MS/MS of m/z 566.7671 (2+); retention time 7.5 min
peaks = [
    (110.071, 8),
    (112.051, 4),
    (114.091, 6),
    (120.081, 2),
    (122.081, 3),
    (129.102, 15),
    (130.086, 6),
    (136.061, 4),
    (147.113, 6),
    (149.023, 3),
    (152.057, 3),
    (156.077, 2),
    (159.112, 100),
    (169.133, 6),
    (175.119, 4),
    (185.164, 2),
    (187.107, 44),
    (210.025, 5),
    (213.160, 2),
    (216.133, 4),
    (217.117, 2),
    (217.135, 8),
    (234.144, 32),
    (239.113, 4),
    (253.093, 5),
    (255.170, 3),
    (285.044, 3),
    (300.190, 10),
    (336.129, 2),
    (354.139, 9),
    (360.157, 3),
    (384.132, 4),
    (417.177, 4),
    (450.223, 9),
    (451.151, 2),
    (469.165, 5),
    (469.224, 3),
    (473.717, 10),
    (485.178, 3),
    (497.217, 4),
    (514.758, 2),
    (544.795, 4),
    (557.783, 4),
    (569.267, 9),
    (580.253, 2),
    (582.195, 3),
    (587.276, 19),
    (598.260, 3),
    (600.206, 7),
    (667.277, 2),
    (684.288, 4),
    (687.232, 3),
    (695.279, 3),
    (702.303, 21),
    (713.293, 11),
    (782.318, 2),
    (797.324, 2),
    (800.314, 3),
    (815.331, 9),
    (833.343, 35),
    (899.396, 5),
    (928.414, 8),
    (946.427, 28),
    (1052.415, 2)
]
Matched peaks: y1 at 147.11; y2 at 234.14; y4 at 450.22; y5 at 587.28; y6 at 702.30; y7 at 833.34; y7^2 at 417.18; y8 at 946.43; y8^2 at 473.72; b2 at 187.11; b3 at 300.19; b8 at 899.40; y1-18 at 129.10; y1-17 at 130.09; y2-18 at 216.13; y2-17 at 217.12; y5-18 at 569.27; y6-18 at 684.29; y7-18 at 815.33; y8-18 at 928.41; a2 at 159.11; internal VI-28 at 185.16; internal VI at 213.16; internal HT at 239.11; internal DH at 253.09; internal DHT-18 at 336.13; internal DHT at 354.14; internal IMD at 360.16; internal MDH at 384.13; internal DHTD at 469.17; internal MDHT at 485.18; internal IMDH at 497.22; imm H at 110.07
Interpretation: SVIMDHTDSK
Estimated confidence: 99%
PTMs: none
Formula: C46H77N13O18S
Mass error: -3.0 ppm
Backbone bonds with an ion: 7 of 9
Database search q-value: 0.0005
Source protein: Sperm acrosome developmental regulator (SPACDR, Q2T9X5)
Protein positions: 28-37
Measured neutral mass: 1131.520 Da
Order not fixed by the main ion series: S1-V2, T7-D8

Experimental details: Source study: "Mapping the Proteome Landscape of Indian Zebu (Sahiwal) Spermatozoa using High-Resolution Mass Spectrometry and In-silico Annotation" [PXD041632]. Species: Bos taurus. Sample details: strain: Sahiwal; material: spermatozoa. The peptides come from proteins digested with trypsin. Which instrument? maXis.